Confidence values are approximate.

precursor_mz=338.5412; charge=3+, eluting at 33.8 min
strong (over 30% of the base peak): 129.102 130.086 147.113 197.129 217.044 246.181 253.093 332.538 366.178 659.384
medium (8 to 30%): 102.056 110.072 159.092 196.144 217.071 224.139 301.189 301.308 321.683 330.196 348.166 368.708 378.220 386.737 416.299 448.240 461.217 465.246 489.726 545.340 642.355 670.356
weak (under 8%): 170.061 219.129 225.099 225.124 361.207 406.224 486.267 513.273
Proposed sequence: QLLNERIK
Probability correct: 0.99
Mods: none
Theoretical neutral mass: 1012.6029 Da
Error: -1.1 ppm
Explained intensity: 43%
Backbone bonds with an ion: 5 of 7
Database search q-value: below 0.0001
Precursor neutral mass: 1012.602 Da
Ion assignments: 147.113 y1; 416.299 y3; 545.340 y4; 659.384 y5; 330.196 y5++; 386.737 y6++; 129.102 y1-H2O; 130.086 y1-NH3; 642.355 y5-NH3; 321.683 y5-NH3++; 224.139 b2-H2O; 225.124 b2-NH3; 368.708 b6-H2O++; 332.538 p-H2O+++; 102.056 Imm-E

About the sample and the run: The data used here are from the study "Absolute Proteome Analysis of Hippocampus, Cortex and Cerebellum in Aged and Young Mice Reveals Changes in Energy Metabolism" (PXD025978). Sample source (organism): Mus musculus. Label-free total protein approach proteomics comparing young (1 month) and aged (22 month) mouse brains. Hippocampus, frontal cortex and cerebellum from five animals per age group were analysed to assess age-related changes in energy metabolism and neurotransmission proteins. Conditions of this sample: strain: C57BL/10J; extract: SDS lysate, MED FASP LysC and trypsin digest. Proteins were subjected to digestion with trypsin. The instrument was Q Exactive HF, and the fragmentation method was HCD.